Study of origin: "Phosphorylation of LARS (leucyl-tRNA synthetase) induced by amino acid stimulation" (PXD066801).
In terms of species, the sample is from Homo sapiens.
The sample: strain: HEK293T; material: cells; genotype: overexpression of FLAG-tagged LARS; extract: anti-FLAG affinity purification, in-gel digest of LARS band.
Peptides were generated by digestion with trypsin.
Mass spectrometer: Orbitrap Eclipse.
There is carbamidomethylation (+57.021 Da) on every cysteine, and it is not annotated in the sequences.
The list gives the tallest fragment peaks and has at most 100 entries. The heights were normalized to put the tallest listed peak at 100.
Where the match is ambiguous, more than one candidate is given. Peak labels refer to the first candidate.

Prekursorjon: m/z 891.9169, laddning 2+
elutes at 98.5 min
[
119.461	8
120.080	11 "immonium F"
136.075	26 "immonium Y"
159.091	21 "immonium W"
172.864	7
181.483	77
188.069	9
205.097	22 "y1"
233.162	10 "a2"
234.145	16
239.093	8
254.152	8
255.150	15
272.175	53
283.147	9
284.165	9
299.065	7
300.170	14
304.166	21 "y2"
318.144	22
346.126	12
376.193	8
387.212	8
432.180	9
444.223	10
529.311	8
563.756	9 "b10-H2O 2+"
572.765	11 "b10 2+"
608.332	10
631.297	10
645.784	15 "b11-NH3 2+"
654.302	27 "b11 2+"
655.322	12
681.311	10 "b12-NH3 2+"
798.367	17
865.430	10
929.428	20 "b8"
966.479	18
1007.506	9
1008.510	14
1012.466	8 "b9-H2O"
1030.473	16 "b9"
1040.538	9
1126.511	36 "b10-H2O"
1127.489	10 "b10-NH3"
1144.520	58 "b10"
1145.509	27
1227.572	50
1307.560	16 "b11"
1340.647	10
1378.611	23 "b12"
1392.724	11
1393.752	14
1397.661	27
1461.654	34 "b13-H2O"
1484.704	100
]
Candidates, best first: {"LFTAHNNMTNYATVW": "secure"}
Error: -0.2 ppm; Matched intensity: 38%; Organism: Homo sapiens; Order not shown by the fragments: L1-M8